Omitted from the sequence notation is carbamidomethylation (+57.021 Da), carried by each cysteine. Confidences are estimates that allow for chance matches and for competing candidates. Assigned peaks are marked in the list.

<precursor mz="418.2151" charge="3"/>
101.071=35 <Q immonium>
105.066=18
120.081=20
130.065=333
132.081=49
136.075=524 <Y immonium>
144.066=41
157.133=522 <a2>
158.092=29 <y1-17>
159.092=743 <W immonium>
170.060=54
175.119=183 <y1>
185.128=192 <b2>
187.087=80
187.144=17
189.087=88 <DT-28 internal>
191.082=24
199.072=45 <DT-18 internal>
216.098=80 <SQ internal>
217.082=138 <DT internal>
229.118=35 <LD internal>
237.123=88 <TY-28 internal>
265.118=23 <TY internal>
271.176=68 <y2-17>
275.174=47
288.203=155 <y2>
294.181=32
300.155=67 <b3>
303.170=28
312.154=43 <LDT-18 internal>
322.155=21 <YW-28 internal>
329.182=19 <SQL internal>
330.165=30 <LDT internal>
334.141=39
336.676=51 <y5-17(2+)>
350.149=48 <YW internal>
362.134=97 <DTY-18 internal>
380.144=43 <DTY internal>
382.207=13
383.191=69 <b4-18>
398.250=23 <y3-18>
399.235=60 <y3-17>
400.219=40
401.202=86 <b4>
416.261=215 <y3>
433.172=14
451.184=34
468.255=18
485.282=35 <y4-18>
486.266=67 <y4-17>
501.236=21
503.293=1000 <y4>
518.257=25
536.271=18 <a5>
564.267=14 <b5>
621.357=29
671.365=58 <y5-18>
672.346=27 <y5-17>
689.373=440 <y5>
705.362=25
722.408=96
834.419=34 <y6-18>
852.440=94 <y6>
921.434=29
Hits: {"ALDTYWSQLR": 0.99}
PTMs: none
Elemental formula: C57H85N15O17
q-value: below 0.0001
Protein: Pyruvate carboxylase (SMACR_05967, A0A8S8ZUM7)
Location: 805-814
Protein's organism: Sordaria macrospora

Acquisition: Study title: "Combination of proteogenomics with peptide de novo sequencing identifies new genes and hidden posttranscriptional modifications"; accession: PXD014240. Sample species: Sordaria macrospora. The sample: strain: R19027 (wild type); genotype: wild type; genome: PRJNA391581; material: mycelium; time: 7 days; medium: BMM liquid medium; method: trypsin digestion, pH 8. The protease here was trypsin.